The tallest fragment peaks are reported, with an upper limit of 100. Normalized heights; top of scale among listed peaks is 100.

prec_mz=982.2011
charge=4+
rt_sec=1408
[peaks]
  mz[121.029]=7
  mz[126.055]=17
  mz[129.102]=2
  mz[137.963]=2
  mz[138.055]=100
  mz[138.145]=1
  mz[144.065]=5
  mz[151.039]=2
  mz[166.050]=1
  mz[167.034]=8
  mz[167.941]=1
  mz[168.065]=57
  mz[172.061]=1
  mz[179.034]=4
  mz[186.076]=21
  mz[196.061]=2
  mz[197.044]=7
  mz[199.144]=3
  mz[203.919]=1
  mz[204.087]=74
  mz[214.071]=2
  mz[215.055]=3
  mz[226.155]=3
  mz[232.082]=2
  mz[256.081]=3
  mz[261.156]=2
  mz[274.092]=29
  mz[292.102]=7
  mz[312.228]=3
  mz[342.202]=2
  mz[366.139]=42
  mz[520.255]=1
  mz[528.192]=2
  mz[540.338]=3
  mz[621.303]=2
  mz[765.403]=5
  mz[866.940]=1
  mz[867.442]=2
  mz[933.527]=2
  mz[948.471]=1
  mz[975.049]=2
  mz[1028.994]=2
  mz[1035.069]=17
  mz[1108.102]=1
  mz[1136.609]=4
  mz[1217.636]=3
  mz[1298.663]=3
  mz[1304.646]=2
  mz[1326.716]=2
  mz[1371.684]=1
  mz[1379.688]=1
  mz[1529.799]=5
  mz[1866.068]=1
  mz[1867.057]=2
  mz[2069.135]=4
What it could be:
#1 VVLLDPKPVAN(+2059.73)VTC(+57.02)VNK (90%)
Calculated mass: 3924.7794 Da
From protein: Mucin-5B (MUC5B, Q9HC84)
Matched peaks:
129.102 → y_1-H2O
138.055 → HexNAc fragment oxonium
144.065 → HexNAc fragment oxonium
168.065 → HexNAc-2H2O oxonium
186.076 → HexNAc-H2O oxonium
199.144 → b_2
204.087 → HexNAc oxonium
226.155 → internal-PK
261.156 → y_2
274.092 → NeuAc-H2O oxonium
292.102 → NeuAc oxonium
312.228 → b_3
342.202 → internal-LLD
366.139 → HexHexNAc oxonium
520.255 → y_4
528.192 → Hex2HexNAc oxonium
540.338 → b_5
621.303 → y_5
933.527 → Y0²⁺
1035.069 → Y1²⁺
1108.102 → Y1+Fuc²⁺
1136.609 → Y2²⁺
1217.636 → Y3²⁺
1298.663 → Y4²⁺
1326.716 → y_12
1379.688 → Y5²⁺
2069.135 → Y1

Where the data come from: The sample was sourced from Homo sapiens. Recorded for this sample: material: sputum. Digestion enzyme: trypsin. Tandem mass spectra were obtained on Q Exactive HF.